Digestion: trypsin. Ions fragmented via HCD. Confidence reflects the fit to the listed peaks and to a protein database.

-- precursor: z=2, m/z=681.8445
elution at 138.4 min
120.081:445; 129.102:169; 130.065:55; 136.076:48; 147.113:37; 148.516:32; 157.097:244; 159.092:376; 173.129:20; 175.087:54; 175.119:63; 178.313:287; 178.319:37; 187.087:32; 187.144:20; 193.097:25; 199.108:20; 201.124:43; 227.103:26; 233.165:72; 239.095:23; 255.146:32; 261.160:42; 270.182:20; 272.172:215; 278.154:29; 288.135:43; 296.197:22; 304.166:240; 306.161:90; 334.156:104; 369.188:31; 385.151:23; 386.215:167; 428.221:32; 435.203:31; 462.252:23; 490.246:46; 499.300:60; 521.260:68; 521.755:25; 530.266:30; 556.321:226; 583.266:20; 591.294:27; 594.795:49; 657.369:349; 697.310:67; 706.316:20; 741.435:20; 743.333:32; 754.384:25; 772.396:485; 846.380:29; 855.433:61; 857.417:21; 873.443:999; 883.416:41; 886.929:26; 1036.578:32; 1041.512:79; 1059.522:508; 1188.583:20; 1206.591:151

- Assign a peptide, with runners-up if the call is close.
  (carb)-LFWTDTGINPR
Reliability: 0.85

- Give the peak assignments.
  175.119 y1; 272.172 y2; 386.215 y3; 499.300 y4; 556.321 y5; 657.369 y6; 772.396 y7; 873.443 y8; 1059.522 y9; 530.266 y9²⁺; 1206.591 y10; 157.097 b1; 304.166 b2; 490.246 b3; 591.294 b4; 706.316 b5; 255.146 y2-NH3; 369.188 y3-NH3; 754.384 y7-H2O; 855.433 y8-H2O; 428.221 y8-H2O²⁺; 1041.512 y9-H2O; 521.260 y9-H2O²⁺; 521.755 y9-NH3²⁺; 594.795 y10-H2O²⁺; 846.380 b7-H2O; 129.102 a1; 462.252 a3; 288.135 WT internal; 306.161 FW-CO internal; 334.156 FW internal; 435.203 FWT internal; 120.081 imm. F; 159.092 imm. W

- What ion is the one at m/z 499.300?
  The signal at m/z 499.300 corresponds to y4, namely the last 4 residues (INPR), charge 1+.

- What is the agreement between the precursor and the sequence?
  Theory gives m/z 681.8437; the error is then +1.2 ppm.